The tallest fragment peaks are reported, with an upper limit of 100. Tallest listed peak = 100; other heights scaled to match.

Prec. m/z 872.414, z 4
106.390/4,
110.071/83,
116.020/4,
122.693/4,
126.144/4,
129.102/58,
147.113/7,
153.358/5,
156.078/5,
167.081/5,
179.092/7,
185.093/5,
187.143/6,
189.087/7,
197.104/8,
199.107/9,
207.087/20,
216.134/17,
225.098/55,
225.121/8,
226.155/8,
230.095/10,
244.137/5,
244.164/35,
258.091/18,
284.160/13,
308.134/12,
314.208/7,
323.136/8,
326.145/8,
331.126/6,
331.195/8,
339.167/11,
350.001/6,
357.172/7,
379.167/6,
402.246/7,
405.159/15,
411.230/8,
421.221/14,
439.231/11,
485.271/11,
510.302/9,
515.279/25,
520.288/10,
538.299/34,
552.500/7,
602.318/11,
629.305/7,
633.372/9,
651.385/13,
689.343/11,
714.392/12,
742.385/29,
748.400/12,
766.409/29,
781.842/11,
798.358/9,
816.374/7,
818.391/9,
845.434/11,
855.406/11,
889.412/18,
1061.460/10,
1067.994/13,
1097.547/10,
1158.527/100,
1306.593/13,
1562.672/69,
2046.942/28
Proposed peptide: HSTIVLDTNDKESPTASKPC(cam)FPENESSPSSPK [0.99]
Calculated mass: 3485.6257 Da
Share of listed intensity explained: 78%
Cleavages seen: 18 of 31
Neutral mass: 3485.627 Da
Stretches of unproven order: H1-S2, T8-S13, P14-A16, S17-K18, P19-F21, E23-N24, P28-S29
Identified fragments:
147.113,y1
244.164,y2
331.195,y3
515.279,y5
602.318,y6
689.343,y7
818.391,y8
1061.460,y10
1158.527,y11
1562.672,y14
781.842,y14 2+
889.412,y16 2+
2046.942,y19
225.098,b2
326.145,b3
439.231,b4
538.299,b5
651.385,b6
766.409,b7
855.406,b16 2+
129.102,y1-H2O
226.155,y2-H2O
207.087,b2-H2O
308.134,b3-H2O
421.221,b4-H2O
520.288,b5-H2O
633.372,b6-H2O
748.400,b7-H2O
197.104,a2
510.302,a5
167.081,int. SP-H2O
185.093,int. SP
189.087,int. ST
199.107,int. PT
216.134,int. SK
230.095,int. PC(cam)-CO
258.091,int. PC(cam)
314.208,int. TIV
331.126,int. DTN
405.159,int. PC(cam)F
485.271,int. PTASK
110.071,H immonium

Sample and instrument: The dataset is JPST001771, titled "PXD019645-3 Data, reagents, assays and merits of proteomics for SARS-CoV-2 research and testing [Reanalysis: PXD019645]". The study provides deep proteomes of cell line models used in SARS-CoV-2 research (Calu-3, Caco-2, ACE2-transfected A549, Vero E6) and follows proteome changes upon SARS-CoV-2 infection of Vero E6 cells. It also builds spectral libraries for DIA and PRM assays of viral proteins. Experimental condition: material: cells. The peptides result from digestion with trypsin. Instrument of acquisition: Orbitrap Fusion Lumos.